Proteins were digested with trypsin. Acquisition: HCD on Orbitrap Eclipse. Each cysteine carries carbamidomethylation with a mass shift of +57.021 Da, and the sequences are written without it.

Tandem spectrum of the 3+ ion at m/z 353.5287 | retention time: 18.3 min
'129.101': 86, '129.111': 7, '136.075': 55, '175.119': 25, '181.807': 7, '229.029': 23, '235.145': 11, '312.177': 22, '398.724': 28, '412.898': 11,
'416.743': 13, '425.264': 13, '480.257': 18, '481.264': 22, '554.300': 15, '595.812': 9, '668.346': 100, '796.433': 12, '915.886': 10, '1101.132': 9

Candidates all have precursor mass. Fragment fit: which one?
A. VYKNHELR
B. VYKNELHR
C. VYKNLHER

Best fit: B
Tally of matched b and y ions: 6 for A, 8 for B and 6 for C.

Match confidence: confident, 99%
Assignments: 136.075 immonium Y, 175.119 y1, 235.145 a2, 312.177 y2, 398.724 y6++, 425.264 y3, 480.257 y7++, 554.300 y4, 668.346 y5, 796.433 y6